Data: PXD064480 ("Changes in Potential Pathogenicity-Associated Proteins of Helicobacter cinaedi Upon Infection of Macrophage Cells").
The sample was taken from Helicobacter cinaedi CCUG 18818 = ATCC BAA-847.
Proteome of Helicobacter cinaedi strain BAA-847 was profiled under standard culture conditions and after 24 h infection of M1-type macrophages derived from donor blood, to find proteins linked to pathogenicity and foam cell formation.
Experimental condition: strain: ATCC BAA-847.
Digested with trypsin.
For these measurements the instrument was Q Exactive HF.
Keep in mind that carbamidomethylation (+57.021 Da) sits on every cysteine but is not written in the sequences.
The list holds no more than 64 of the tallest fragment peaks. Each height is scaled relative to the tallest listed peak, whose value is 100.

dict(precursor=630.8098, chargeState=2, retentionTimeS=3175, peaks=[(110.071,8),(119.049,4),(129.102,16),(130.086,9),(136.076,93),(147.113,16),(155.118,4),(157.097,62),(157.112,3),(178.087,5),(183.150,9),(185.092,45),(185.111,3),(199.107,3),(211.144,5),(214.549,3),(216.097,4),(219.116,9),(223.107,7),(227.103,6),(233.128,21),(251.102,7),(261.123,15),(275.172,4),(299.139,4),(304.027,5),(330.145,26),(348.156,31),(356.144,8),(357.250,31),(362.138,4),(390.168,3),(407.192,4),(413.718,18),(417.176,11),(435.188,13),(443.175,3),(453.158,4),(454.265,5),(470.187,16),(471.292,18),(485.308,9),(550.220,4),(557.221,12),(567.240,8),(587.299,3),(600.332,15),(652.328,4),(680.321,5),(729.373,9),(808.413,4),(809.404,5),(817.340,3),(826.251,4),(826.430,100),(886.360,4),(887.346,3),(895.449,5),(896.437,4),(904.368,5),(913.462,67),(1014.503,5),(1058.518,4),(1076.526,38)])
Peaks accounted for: 129.102 y1-H2O; 130.086 y1-NH3; 136.076 Y immonium; 147.113 y1; 157.097 a2; 183.150 int PI-CO; 185.092 b2; 199.107 int PE-CO; 211.144 int PI; 223.107 int YS-CO; 227.103 int PE; 233.128 int PY-CO; 251.102 int YS; 261.123 int PY; 330.145 b3-H2O; 348.156 b3; 356.144 int PEE; 357.250 y3; 407.192 a4; 413.718 y7++; 417.176 b4-H2O; 435.188 b4; 443.175 int SPEE; 454.265 y4-NH3; 470.187 int PEEN; 471.292 y4; 567.240 int PEENP; 600.332 y5; 680.321 int PEENPI; 729.373 y6; 808.413 y7-H2O; 809.404 y7-NH3; 826.430 y7; 886.360 b8-H2O; 887.346 b8-NH3; 895.449 y8-H2O; 896.437 y8-NH3; 904.368 b8; 913.462 y8; 1058.518 y9-H2O; 1076.526 y9
Top hit: SPYSPEENPIK
Match confidence: 99%
Formula: C56H85N13O20
Monoisotopic mass: 1259.6034 Da
Precursor mass error: +1.3 ppm
Intensity explained: 88%
Backbone bonds with an ion: 8 of 10
From protein: Type VI secretion protein, EvpB/VC_A0108 family (evpB, A0AAI8MPS7)
Organism: Helicobacter cinaedi
Measured neutral mass: 1259.605 Da
Stretches of unproven order: S1-P2, P9-I10